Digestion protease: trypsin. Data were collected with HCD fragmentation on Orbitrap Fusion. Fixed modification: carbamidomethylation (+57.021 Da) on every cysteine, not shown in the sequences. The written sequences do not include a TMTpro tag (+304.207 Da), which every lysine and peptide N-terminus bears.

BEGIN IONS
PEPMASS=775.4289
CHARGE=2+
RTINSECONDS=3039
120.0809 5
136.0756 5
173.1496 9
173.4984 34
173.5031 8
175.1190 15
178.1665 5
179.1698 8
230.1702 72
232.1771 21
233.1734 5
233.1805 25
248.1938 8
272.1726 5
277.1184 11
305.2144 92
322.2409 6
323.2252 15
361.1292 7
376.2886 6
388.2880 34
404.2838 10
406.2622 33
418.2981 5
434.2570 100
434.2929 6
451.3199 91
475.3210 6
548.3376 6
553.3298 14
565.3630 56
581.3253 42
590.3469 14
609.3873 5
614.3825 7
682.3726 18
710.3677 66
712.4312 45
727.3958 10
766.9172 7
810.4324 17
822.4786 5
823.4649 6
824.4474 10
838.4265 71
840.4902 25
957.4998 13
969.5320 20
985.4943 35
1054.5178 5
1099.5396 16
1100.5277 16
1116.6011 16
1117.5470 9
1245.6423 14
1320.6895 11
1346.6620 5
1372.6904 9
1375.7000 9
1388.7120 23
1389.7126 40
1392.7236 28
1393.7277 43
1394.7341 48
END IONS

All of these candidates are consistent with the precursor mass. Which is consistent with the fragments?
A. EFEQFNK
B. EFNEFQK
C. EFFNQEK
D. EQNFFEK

(A)
How many b and y ions does each candidate match? 12 for A, 6 for B, 7 for C and 4 for D.

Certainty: 0.99
Matched peaks: b1 = 434.2570, whole tag = 305.2144, y1 = 451.3199, b4 = 838.4265, b3 = 710.3677, y2 = 565.3630, y3 = 712.4312, b2 = 581.3253, b5 = 985.4943, a1 = 406.2622, y4 = 840.4902, y5 = 969.5320, a3 = 682.3726, a4 = 810.4324, y6 = 1116.6011, b6 = 1099.5396, a2 = 553.3298, a5 = 957.4998, internal-FE = 277.1184, p-NH3++ = 766.9172, y2-NH3 = 548.3376, y4-NH3 = 823.4649, y1-NH3 = 434.2929, y4-H2O = 822.4786, imm. F = 120.0809